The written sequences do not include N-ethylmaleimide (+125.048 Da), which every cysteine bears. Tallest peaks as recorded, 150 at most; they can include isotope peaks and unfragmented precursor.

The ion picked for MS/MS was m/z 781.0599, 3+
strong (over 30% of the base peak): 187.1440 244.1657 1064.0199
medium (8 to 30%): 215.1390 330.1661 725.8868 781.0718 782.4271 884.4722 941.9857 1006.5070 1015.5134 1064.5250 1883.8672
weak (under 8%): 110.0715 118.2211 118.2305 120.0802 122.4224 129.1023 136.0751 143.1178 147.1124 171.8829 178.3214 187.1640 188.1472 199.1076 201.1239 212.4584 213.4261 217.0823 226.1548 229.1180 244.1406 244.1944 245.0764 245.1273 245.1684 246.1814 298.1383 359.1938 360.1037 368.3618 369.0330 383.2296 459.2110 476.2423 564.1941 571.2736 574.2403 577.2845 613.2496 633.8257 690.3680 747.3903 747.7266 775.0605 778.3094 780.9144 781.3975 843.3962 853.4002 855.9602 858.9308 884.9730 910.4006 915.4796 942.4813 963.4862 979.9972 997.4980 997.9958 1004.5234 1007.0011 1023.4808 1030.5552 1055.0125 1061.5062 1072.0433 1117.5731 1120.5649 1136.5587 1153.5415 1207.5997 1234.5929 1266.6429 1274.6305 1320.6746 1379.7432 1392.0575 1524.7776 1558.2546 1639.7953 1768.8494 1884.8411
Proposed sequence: TLDEDGFLALIGSRPANPDDPK
Certainty: 0.99
Theoretical neutral mass: 2340.1598 Da
Precursor mass error: -0.8 ppm
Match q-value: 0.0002
Labelled peaks:
120.0802,Imm-F
129.1023,y1-H2O
147.1124,y1
187.1440,a2
188.1472,a2 isotope
201.1239,internal LD-CO
215.1390,b2
217.0823,internal DE-CO
226.1548,y2-H2O
229.1180,internal LD
244.1406,internal SR
244.1657,y2
245.0764,internal DE
330.1661,b3
359.1938,y3
360.1037,internal DED
459.2110,b4
571.2736,y5
574.2403,b5
577.2845,y11^2
613.2496,b6-H2O
633.8257,y12^2
690.3680,y13^2
725.8868,y14^2
775.0605,p-H2O^3
853.4002,y8
855.9602,y16^2
884.4722,y17^2
884.9730,y17^2 isotope
941.9857,y18^2
942.4813,y18^2 isotope
997.4980,y19-H2O^2
997.9958,y19-H2O^2 isotope
1006.5070,y19^2
1007.0011,y19^2 isotope
1055.0125,y20-H2O^2
1064.0199,y20^2
1064.5250,y20^2 isotope
1120.5649,y21^2
1266.6429,y12

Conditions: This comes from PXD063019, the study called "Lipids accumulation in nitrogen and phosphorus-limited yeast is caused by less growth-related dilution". Species listed for the study: Yarrowia lipolytica and Rhodotorula toruloides. The sample: strain: IFO0880; material: cells; method: label-free data-dependent acquisition, Orbitrap Fusion Lumos. The protease here was trypsin. Fragmentation = HCD.